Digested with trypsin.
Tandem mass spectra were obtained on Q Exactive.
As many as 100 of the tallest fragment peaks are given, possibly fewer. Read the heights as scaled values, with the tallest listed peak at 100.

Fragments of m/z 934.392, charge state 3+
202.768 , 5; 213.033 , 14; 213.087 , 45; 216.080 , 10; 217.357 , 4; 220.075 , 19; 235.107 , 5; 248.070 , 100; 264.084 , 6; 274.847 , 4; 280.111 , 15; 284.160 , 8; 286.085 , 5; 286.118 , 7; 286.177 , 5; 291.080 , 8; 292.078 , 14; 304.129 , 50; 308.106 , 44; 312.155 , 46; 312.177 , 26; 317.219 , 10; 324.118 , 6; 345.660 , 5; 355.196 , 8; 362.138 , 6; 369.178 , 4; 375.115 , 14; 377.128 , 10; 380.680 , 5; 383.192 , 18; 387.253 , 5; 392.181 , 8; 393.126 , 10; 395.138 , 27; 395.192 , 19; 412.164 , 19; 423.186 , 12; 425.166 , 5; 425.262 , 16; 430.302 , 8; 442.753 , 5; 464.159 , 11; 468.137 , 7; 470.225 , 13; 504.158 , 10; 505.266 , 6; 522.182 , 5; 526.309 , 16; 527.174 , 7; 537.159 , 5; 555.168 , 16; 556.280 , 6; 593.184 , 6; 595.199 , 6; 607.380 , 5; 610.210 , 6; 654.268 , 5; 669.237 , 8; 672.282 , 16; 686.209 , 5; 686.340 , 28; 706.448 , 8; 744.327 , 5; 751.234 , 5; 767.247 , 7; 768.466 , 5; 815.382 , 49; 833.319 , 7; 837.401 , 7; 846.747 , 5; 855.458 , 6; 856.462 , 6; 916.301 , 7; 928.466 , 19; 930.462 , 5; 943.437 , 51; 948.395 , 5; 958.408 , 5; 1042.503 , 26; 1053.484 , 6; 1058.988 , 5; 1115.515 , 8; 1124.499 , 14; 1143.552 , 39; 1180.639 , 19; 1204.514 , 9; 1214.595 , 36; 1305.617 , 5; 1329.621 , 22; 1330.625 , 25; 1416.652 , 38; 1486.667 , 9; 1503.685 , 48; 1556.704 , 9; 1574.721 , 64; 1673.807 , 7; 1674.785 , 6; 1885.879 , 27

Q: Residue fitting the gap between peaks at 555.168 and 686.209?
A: The gap amounts to 131.041; the matching residue is methionine (M) at residue mass 131.040.

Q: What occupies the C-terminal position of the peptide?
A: Arginine (R).

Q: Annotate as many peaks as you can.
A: 213.087 is internal PD, 220.075 is a2, 248.070 is b2, 264.084 is internal C[Carbamidomethyl]M-CO, 280.111 is internal C[Carbamidomethyl]F-CO, 292.078 is internal C[Carbamidomethyl]M, 308.106 is internal C[Carbamidomethyl]F, 312.155 is internal PDV, 312.177 is y2, 362.138 is internal MTE, 375.115 is internal C[Carbamidomethyl]MT-H2O, 377.128 is b3-H2O, 383.192 is internal PDVA, 393.126 is internal C[Carbamidomethyl]MT, 395.138 is b3, 425.262 is y3, 468.137 is internal C[Carbamidomethyl]FC[Carbamidomethyl], 470.225 is internal PDVAS, 526.309 is y4, 527.174 is a4, 537.159 is b4-H2O, 555.168 is b4, 686.209 is b5, 686.340 is y5, 815.382 is y6, 837.401 is y15(2+), 916.301 is b7, 928.466 is y7, 943.437 is y17(2+), 1042.503 is y8, 1143.552 is y9, 1214.595 is y10, 1329.621 is y11, 1330.625 is y11 isotope, 1416.652 is y12, 1486.667 is y13-NH3, 1503.685 is y13, 1556.704 is y14-H2O, 1574.721 is y14, 1885.879 is y17

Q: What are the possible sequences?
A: SC[Carbamidomethyl]FC[Carbamidomethyl]MTEPDVASSDATNIEC[Carbamidomethyl]TLHR (confidence 0.99)

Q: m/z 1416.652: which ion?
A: m/z 1416.652 is assigned as y12, that is, the last 12 residues (SDATNIECTLHR), charge 1+.